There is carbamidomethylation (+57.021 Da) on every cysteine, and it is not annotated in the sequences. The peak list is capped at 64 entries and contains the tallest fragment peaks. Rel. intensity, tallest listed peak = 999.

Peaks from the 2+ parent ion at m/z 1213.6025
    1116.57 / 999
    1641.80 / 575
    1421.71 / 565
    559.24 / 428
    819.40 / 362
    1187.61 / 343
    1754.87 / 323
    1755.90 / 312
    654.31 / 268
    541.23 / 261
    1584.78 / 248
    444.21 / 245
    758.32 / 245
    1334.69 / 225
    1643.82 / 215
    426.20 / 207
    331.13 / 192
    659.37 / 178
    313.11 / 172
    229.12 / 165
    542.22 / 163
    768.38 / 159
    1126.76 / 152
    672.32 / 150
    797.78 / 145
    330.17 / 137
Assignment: DNTIDILGYSFAPSICGQDIVK, 0.99
Calculated mass: 2425.1835 Da
Error: +2.9 ppm
Intensity explained: 83%
Bonds covered: 12 of 21
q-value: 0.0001
Measured neutral mass: 2425.190 Da
Order taken from the database: D1-T3, P13-I15, G17-K22
Fragment annotation: internal-ID (229.12) | b_3-H2O (313.11) | internal-TID (330.17) | b_3 (331.13) | b_4-H2O (426.20) | b_4 (444.21) | b_5-H2O (541.23) | b_5 (559.24) | b_6-H2O (654.31) | y_6 (659.37) | b_6 (672.32) | b_7-NH3 (768.38) | y_7 (819.40) | y_10 (1116.57) | y_11 (1187.61) | y_12 (1334.69) | y_13 (1421.71) | y_14 (1584.78) | y_15 (1641.80) | y_16 (1754.87)

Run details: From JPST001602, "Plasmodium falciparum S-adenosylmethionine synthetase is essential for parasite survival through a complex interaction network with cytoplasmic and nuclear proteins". Sample conditions: organism: Plasmodium falciparum; strain: NF54; extract: streptavidin pull-down of biotinylated proteins; method: nanoLC-MS/MS Orbitrap Exploris 480 DDA positive mode. Enzyme used for proteolysis: trypsin. Fragmented by HCD.